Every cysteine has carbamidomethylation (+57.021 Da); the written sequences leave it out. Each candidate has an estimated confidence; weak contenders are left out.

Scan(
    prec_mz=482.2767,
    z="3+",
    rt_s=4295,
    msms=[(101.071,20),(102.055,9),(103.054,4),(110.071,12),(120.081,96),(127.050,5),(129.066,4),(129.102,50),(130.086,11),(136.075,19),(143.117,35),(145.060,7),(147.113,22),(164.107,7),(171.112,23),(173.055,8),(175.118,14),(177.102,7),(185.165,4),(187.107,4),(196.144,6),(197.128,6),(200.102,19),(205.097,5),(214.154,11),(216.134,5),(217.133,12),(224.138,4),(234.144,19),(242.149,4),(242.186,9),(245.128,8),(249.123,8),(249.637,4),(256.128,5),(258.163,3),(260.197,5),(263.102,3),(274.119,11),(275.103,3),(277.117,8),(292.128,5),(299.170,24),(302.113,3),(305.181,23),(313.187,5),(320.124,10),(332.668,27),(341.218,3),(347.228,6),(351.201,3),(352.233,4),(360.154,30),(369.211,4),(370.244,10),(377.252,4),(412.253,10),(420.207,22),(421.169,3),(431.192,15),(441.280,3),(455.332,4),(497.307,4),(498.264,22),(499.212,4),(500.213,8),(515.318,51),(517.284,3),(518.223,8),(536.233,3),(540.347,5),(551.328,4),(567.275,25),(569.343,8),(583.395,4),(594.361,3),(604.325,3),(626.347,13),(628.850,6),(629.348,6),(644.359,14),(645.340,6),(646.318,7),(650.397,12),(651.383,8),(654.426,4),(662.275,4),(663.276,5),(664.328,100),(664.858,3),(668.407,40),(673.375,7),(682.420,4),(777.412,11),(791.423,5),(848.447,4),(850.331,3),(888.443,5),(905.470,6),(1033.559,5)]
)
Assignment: VAQIKQIPFDASK [high, 99%]
Elemental formula: C66H109N17O19 | Precursor mass error: -0.2 ppm | Backbone bonds with an ion: 12 of 12 | Protein's organism: Mus musculus | Observed mass: 1443.808 Da | Stretches of unproven order: none
Identified fragments:
mz,ion
664.328,y6+
120.081,immonium F
129.102,y1-H2O+
668.407,b6+
143.117,a2+
360.154,int(PFD)
332.668,y6++
567.275,y5+
299.170,b3+
305.181,y3+
171.112,b2+
147.113,y1+
420.207,y4+
101.071,immonium Q
234.144,y2+
200.102,int(AQ)
431.192,int(PFDA)
217.133,int(PF-CO)
650.397,b6-H2O+
130.086,y1-NH3+
777.412,y7+
214.154,int(QI-CO)
370.244,int(QIK)
412.253,b4+
242.186,int(IK)
651.383,b6-NH3+
518.223,int(PFDAS)
245.128,int(PF)
673.375,y12++
646.318,y6-H2O+
629.348,y11-NH3++
905.470,y8+
628.850,y11-H2O++
540.347,b5+
313.187,int(AQI)
216.134,y2-H2O+
888.443,y8-NH3+
1033.559,y9+
242.149,int(QI)
517.284,y9++
421.169,int(FDAS)
664.858,y12-NH3++
263.102,int(FD)
441.280,int(AQIK)

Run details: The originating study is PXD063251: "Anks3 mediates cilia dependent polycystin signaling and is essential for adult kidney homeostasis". Organism of origin: Mus musculus. Sample details: strain: Pkd1 flox/flox; Pax8rtTA; TetOCre; material: primary kidney cell culture; extract: anti-Anks3 immunoprecipitate, 75 kDa gel band. Digestion of the proteins employed trypsin. Note that the instrument was Q Exactive Plus.